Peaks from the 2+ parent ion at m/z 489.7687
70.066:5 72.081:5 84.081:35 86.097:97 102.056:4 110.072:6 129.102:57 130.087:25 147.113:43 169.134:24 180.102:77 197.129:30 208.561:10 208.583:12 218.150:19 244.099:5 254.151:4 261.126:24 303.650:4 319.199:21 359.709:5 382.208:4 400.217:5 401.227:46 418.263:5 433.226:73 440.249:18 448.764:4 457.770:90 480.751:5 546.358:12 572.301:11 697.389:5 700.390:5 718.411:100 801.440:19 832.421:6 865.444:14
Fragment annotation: 147.113 = y1 +K; 218.150 = y2 +A; 319.199 = y3 +T; 418.263 = y4 +V; 546.358 = y5 +K; 718.411 = y7 +GD; 359.709 = y7 2+; 865.444 = y8 +M[+15.9949]; 433.226 = y8 2+; 261.126 = b2 +LM[+15.9949]; 832.421 = b8; 129.102 = y1-H2O; 130.087 = y1-NH3; 700.390 = y7-H2O; 401.227 = y8-CH4SO 2+; 197.129 = b2-CH4SO; 254.151 = b3-CH4SO; 697.389 = b7-CH4SO; 457.770 = parent-CH4SO 2+; 400.217 = int(GDKV); 72.081 = Imm-V; 84.081 = Imm-K-NH3; 86.097 = Imm-L/I
First choice: LM[+15.9949]GDKVTAK, 99%
Molecular formula: C41H75N11O14S; Calculated monoisotopic mass: 977.5216 Da; Precursor mass error: +1.3 ppm; Share of listed intensity explained: 78%; Backbone bonds with an ion: 7 of 8; Neutral mass: 977.523 Da; Residues the ladder does not order: G3-D4

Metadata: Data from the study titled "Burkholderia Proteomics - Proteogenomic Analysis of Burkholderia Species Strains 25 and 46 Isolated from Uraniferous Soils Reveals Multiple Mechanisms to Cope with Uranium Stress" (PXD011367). Material from Burkholderia sp. H5.7(2011) was analysed. Sample details: strain: SRS-46; genome: SAMN08567954; material: cells; treatment: untreated (no uranium); dose: 0 µM uranium; time: 1 day; medium: 4 M medium with 0.04% yeast extract. Protein cleavage by trypsin. Instrument for these spectra: Q Exactive.